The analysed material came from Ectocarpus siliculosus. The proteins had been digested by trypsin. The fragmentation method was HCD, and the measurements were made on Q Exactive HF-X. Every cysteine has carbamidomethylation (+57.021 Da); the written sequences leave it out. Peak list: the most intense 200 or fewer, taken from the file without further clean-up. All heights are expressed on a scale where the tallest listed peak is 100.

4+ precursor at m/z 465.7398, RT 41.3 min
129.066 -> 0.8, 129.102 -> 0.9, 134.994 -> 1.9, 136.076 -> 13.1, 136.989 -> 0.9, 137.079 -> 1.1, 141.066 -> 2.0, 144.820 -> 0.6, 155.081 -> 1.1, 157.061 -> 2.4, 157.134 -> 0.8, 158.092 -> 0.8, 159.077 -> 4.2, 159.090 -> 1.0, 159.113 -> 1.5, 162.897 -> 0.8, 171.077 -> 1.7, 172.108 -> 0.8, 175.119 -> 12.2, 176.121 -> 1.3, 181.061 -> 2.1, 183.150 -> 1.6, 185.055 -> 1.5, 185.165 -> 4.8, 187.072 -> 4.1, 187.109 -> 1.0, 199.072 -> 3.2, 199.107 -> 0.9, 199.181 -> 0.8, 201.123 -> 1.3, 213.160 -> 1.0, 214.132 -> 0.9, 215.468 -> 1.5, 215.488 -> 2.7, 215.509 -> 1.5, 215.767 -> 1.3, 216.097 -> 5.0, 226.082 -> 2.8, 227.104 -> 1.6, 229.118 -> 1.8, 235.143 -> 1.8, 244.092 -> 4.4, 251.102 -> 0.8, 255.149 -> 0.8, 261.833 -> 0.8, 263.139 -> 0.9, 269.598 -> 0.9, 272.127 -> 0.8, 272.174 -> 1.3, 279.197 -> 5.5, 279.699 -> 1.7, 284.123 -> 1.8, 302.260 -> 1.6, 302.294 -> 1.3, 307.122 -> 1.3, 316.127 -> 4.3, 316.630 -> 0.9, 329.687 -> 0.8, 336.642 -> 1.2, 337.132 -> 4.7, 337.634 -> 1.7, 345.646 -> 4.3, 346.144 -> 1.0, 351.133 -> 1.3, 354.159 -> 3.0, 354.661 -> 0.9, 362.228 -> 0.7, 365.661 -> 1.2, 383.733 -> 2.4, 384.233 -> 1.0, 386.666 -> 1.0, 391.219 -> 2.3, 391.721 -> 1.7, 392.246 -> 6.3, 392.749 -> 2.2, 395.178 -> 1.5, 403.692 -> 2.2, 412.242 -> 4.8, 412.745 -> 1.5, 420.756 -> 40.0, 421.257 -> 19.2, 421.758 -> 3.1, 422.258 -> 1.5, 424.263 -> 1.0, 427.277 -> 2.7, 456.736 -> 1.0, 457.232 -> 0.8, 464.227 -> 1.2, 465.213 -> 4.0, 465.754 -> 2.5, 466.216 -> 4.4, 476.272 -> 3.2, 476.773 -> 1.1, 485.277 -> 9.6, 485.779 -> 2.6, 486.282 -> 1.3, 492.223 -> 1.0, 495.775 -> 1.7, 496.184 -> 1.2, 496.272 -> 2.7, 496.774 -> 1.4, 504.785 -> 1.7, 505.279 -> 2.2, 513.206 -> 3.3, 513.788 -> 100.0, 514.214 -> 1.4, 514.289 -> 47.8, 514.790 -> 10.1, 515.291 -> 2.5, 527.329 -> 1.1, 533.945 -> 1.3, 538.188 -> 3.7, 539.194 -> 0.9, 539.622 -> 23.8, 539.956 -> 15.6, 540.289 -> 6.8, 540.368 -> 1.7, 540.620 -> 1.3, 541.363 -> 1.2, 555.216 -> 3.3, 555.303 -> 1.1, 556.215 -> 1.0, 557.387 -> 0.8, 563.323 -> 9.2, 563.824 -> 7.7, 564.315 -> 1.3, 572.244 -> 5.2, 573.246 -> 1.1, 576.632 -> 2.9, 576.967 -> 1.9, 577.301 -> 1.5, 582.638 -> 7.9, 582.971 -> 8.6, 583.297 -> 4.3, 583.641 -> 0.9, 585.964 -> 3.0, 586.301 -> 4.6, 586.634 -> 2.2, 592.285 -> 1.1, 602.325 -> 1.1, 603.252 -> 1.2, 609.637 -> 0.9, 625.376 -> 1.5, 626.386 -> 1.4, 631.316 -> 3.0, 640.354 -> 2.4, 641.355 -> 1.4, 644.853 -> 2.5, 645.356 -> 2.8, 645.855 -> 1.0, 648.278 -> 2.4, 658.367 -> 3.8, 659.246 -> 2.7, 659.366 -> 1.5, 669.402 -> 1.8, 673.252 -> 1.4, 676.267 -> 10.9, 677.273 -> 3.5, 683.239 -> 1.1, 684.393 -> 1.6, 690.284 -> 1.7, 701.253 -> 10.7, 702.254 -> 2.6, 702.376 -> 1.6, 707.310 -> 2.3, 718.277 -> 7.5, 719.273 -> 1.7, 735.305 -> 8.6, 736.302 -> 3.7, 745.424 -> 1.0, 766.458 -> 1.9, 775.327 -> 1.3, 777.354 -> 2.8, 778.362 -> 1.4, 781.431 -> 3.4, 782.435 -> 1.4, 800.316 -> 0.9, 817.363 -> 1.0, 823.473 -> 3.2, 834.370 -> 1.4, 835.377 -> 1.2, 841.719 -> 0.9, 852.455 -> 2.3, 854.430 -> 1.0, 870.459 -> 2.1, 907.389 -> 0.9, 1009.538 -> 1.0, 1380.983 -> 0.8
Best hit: NEGRDYVGEGPEILRR (0.99)
Mods: none
Calculated mass: 1858.9286 Da
Intensity explained: 68%
Protein: Ribulose bisphosphate carboxylase large chain (rbcL, D1J7D6)
Neutral mass: 1858.930 Da
Residues the ladder does not order: G3-D5, P11-E12, I13-R15
Fragment annotation: 513.788 [y9++], 514.289 [y9++ isotope], 420.756 [y7++], 539.622 [y14+++], 421.257 [y7++ isotope], 539.956 [y14+++ isotope], 136.076 [Imm-Y], 175.119 [y1], 514.790 [y9++ 2nd isotope], 485.277 [y8++], 563.323 [y10++], 582.971 [y15+++ isotope], 735.305 [b6], 582.638 [y15+++], 563.824 [y10++ isotope], 718.277 [b6-NH3], 540.289 [y14+++ 2nd isotope], 392.246 [y6++], 279.197 [y4++], 572.244 [b5], 216.097 [a2], 412.242 [y7-NH3++], 244.092 [b2], 159.077 [EG-CO internal], 187.072 [EG internal], 736.302 [b6 isotope], 555.216 [b5-NH3], 476.272 [y8-H2O++], 823.473 [y7-NH3], 421.758 [y7++ 2nd isotope], 645.356 [y11++ isotope], 226.082 [b2-H2O], 427.277 [y3-NH3], 485.779 [y8++ isotope], 644.853 [y11++], 515.291 [y9++ 3rd isotope], 383.733 [y6-NH3++], 707.310 [a6], 392.749 [y6++ isotope], 505.279 [y9-NH3++], 766.458 [y6-NH3], 235.143 [YV-CO internal], 669.402 [y5-NH3], 284.123 [EGP internal], 279.699 [y4++ isotope], 540.368 [y4-NH3], 719.273 [b6-NH3 isotope], 504.785 [y9-H2O++], 227.104 [PE internal], 422.258 [y7++ 3rd isotope], 412.745 [y7-NH3++ isotope], 834.370 [b7], 176.121 [y1 isotope], 540.620 [y14+++ 3rd isotope], 486.282 [y8++ 2nd isotope], 835.377 [b7 isotope], 155.081 [GP internal], 476.773 [y8-H2O++ isotope], 137.079 [Imm-Y isotope], 573.246 [b5 isotope], 645.855 [y11++ 2nd isotope], 492.223 [GRDY internal], 384.233 [y6-NH3++ isotope], 1009.538 [y9-NH3], 556.215 [b5-NH3 isotope], 263.139 [YV internal], 214.132 [GR internal], 199.107 [PE-CO internal], 261.833 [y6+++], 557.387 [y4], 158.092 [y1-NH3]